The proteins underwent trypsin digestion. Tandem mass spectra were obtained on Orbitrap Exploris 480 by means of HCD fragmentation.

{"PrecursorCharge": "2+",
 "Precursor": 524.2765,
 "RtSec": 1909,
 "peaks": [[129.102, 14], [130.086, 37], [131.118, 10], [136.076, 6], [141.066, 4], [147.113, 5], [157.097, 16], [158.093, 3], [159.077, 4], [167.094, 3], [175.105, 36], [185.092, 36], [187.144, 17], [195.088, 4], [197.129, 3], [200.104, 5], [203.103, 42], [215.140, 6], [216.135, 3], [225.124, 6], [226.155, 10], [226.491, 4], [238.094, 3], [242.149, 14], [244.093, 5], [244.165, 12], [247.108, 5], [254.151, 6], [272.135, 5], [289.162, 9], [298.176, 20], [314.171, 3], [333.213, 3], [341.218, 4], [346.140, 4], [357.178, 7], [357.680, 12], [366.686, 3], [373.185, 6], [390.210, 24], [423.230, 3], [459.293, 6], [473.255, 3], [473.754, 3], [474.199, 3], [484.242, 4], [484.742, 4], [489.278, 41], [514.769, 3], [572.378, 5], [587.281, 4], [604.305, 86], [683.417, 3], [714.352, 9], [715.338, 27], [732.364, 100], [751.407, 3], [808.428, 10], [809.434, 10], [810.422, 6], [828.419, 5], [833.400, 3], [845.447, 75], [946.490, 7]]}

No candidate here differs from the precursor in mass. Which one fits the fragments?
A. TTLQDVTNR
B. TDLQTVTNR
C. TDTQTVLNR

Option: A; peptide: TTLQDVTNR.

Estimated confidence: almost certain
What each peak is: 732.364 y6, 604.305 y5, 845.447 y7, 203.103 b2, 489.278 y4, 185.092 b2-H2O, 175.105 a2, 715.338 y6-NH3, 390.210 y3, 298.176 b3-H2O, 187.144 TL-CO internal, 242.149 LQ internal, 357.680 y6-H2O++, 289.162 y2, 714.352 y6-H2O, 357.178 LQD internal, 946.490 y8, 373.185 y3-NH3, 215.140 TL internal, 244.093 QD internal, 828.419 y7-NH3, 272.135 y2-NH3, 587.281 y5-NH3, 473.754 y8++, 423.230 y7++, 158.093 y1-NH3, 197.129 TL-H2O internal, 366.686 y6++